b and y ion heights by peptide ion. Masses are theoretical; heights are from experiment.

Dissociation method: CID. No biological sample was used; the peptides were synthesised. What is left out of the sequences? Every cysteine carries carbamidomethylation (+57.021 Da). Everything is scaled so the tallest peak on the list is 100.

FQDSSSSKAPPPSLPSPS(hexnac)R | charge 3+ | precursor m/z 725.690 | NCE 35
[
276.134 Th / 2 [b2]
469.714 Th / 2 [b9²⁺]
518.241 Th / 17 [b10²⁺]
566.767 Th / 5 [b11²⁺]
570.798 Th / 6 [y9²⁺]
619.325 Th / 38 [y10²⁺]
652.257 Th / 7 [b6]
654.843 Th / 2 [y11²⁺]
658.810 Th / 100 [b13²⁺]
715.352 Th / 3 [b14²⁺]
762.407 Th / 1 [y13²⁺]
805.923 Th / 4 [y14²⁺]
807.394 Th / 2 [b16²⁺]
849.439 Th / 5 [y15²⁺]
867.384 Th / 2 [b8]
892.955 Th / 2 [y16²⁺]
938.421 Th / 20 [b9]
950.468 Th / 16 [y17²⁺]
1035.474 Th / 2 [b10]
1043.537 Th / 2 [y8]
1140.589 Th / 3 [y9]
1429.696 Th / 2 [b14]
]

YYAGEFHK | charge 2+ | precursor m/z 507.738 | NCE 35
[
284.172 Th / 1 [y2]
327.134 Th / 28 [b2]
344.674 Th / 4 [y6²⁺]
398.171 Th / 7 [b3]
426.206 Th / 7 [y7²⁺]
431.240 Th / 4 [y3]
434.685 Th / 1 [b7²⁺]
455.193 Th / 2 [b4]
560.283 Th / 3 [y4]
584.235 Th / 1 [b5]
617.304 Th / 20 [y5]
688.341 Th / 100 [y6]
851.405 Th / 7 [y7]
868.362 Th / 5 [b7]
]

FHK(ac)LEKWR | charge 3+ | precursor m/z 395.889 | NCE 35
[
175.119 Th / 2 [y1]
245.150 Th / 2 [y3²⁺]
285.135 Th / 27 [b2]
361.198 Th / 14 [y2]
366.214 Th / 3 [y5²⁺]
451.266 Th / 100 [y6²⁺]
455.240 Th / 4 [b3]
489.293 Th / 8 [y3]
519.796 Th / 55 [y7²⁺]
568.324 Th / 3 [b4]
618.336 Th / 4 [y4]
697.367 Th / 4 [b5]
731.420 Th / 2 [y5]
]